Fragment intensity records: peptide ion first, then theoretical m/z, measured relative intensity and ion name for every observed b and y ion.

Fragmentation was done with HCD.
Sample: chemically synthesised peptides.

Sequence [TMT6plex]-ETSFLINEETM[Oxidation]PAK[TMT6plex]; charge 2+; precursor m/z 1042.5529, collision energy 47
359.213 98 b1
376.276 76 y1
447.313 14 y2
460.260 52 b2
544.366 48 y3
547.292 100 b3
694.361 79 b4
807.445 45 b5
920.529 11 b6
1034.572 6 b7
1163.615 3 b8

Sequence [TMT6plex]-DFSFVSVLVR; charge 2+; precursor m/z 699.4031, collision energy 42
175.119 100 y1
274.187 9 y2
345.197 56 b1
387.271 9 y3
486.340 6 y4
492.266 15 b2
573.372 10 y5
579.298 36 b3
672.440 7 y6
726.366 59 b4
819.509 8 y7
825.434 30 b5
906.541 14 y8
912.466 48 b6
1011.535 14 b7
1053.609 37 y9
1124.619 6 b8
1223.687 5 b9

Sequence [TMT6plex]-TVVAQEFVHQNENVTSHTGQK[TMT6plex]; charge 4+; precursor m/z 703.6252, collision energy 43
331.218 31 b1
376.276 70 y1
400.235 9 y5^2
430.286 75 b2
504.334 18 y2
529.355 93 b3
561.356 96 y3
600.392 74 b4
620.848 13 b9^2
662.403 93 y4
684.877 16 b10^2
728.450 54 b5
741.899 5 b11^2
799.462 19 y5
806.420 19 b12^2
854.932 14 y13^2
857.493 100 b6
863.442 19 b13^2
886.494 17 y6
978.000 5 y15^2
987.542 17 y7
1004.561 47 b7
1103.630 36 b8

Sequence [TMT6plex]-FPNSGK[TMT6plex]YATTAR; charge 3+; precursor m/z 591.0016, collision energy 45
175.119 100 y1
246.156 17 y2
347.204 9 y3
377.239 94 b1
448.251 13 y4
519.289 17 y5
545.326 34 b6^2
548.819 5 y8^2
588.334 15 b3
592.335 6 y9^2
626.858 13 b7^2
649.357 14 y10^2
662.377 8 b8^2
675.366 9 b4
682.352 21 y6
697.883 50 y11^2
712.901 5 b9^2
732.388 8 b5
1183.663 6 y9
1297.706 6 y10
1394.759 8 y11

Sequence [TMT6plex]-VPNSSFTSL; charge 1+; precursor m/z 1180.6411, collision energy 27
320.182 1 y3
329.239 67 b1
426.291 2 b2
467.250 1 y4
540.334 8 b3
627.366 10 b4
641.314 3 y6
714.398 13 b5
852.410 100 y8
861.467 20 b6
962.514 19 b7
1049.547 14 b8

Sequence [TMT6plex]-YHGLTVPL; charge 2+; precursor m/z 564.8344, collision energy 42
229.155 100 y2
350.703 9 b4^2
393.234 22 b1
401.226 3 b5^2
530.292 21 b2
587.314 44 b3
700.398 25 b4
801.446 16 b5
900.514 1 b6

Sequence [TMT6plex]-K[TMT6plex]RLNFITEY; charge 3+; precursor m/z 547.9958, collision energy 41
182.081 75 y1
294.218 2 b1^2
372.268 9 b2^2
428.810 5 b3^2
485.832 79 b4^2
559.366 100 b5^2
587.428 2 b1
615.908 36 b6^2
666.432 18 b7^2
730.953 9 b8^2
1117.725 3 b5

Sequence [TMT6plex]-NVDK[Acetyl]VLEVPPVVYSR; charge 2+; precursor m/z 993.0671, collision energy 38
175.119 23 y1
262.151 6 y2
344.213 60 b1
425.214 10 y3
443.282 26 b2
524.283 9 y4
535.308 2 b7^2
558.308 96 b3
584.842 2 b8^2
720.404 12 y6
728.414 66 b4
817.457 100 y7
827.482 57 b5
916.525 33 y8
940.567 30 b6
1045.568 25 y9
1069.609 56 b7
1158.652 39 y10
1168.677 37 b8
1257.720 24 y11
1427.826 31 y12
1542.853 14 y13
1641.921 5 y14